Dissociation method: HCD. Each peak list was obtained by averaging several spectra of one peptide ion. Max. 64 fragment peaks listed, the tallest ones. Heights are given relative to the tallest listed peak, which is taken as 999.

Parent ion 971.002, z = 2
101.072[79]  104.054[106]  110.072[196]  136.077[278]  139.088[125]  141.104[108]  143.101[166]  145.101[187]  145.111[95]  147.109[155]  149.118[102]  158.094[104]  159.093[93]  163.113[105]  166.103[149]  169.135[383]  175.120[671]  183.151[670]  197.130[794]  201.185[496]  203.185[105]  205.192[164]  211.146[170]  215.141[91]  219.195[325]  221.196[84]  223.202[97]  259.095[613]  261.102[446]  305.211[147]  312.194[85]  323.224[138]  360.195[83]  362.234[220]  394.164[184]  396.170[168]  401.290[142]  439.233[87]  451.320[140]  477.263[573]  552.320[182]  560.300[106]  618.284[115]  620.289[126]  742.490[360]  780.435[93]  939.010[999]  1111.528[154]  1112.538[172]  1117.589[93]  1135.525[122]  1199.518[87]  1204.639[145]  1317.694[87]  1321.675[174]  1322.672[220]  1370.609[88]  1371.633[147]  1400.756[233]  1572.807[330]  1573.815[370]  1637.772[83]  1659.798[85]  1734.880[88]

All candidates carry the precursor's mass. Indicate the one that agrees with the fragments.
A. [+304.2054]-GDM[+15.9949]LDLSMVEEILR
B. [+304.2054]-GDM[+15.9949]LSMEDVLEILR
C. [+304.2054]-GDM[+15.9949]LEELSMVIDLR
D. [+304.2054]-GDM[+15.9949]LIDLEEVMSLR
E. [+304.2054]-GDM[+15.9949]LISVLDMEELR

Answer B: [+304.2054]-GDM[+15.9949]LSMEDVLEILR. Matched b and y ion counts: 6 for A, 9 for B, 5 for C, 5 for D and 5 for E.

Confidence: very strong
Ion assignments: 175.120: y1, 401.290: y3, 742.490: y6, 1117.589: y9, 1204.639: y10, 1317.694: y11, 362.234: b1, 477.263: b2, 1199.518: b8, 158.094: y1-NH3, 1400.756: y12-CH4SO, 560.300: b3-CH4SO, 1135.525: b8-CH4SO, 939.010: precursor-CH4SO(2+), 104.054: imm. M, 305.211: cleaved tag